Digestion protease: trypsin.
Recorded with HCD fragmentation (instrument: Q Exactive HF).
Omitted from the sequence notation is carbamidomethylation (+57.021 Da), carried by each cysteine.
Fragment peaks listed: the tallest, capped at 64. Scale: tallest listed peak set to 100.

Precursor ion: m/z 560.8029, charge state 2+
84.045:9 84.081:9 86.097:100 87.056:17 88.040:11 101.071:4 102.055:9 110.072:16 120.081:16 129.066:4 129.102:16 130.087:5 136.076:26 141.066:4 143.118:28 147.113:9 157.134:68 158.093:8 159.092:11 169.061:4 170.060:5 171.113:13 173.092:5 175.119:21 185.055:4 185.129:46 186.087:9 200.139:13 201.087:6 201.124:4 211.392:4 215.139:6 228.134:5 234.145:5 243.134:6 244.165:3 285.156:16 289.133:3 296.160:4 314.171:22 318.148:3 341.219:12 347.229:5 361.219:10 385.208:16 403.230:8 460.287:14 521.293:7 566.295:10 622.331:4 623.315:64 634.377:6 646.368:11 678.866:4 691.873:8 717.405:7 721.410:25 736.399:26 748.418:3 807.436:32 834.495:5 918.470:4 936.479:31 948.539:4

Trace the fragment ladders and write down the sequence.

Precursor record: m/z 560.8029 | charge 2+ | neutral mass 1119.591 Da.

The y ladder begins at 19.018 (water plus a proton) and is read from the C-terminus:
y1 175.119: +156.101 = R
y3 403.230: +228.111 = a gap (could be D + L/I, or E + V, or M + P, in either order)
y4 566.295: +163.065 = Y
y5 623.315: +57.020 = G
y6 736.399: +113.084 = L/I
y7 807.436: +71.037 = A
y8 936.479: +129.043 = E
Subtracting the last y ion from MH+: 184.12 = a gap (could be A + L/I, in either order)

Reading the b ions from the N-terminus, with a proton (1.007) as the start:
b2 185.129: +184.122 = a gap (could be A + L/I, in either order)
b3 314.171: +129.042 = E
b4 385.208: +71.037 = A

The steps fix [gap 184.122]EALGY[gap 228.111]R, where a mass stands for residues that they leave open. Mass does not tell L from I, so L stands for either.

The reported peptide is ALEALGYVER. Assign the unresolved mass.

Gap 184.122 -> AL (184.121)
Gap 228.111 -> VE (228.111)
The peptide's calculated mass is 1119.592 Da.

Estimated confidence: 0.99
Explained peaks: {"Imm-L/I": 86.10, "a2": 157.13, "y5": 623.32, "b2": 185.13, "y7": 807.44, "y8": 936.48, "int LG-CO": 143.12, "Imm-Y": 136.08, "y6": 736.40, "b3": 314.17, "y1": 175.12, "b4": 385.21, "int LG": 171.11, "y4": 566.30, "Imm-E": 102.06, "Imm-E-H2O": 84.05, "y1-NH3": 158.09, "y3": 403.23, "int EA": 201.09, "int LE": 243.13, "int LE-CO": 215.14, "int EA-CO": 173.09, "b3-H2O": 296.16, "y8-H2O": 918.47}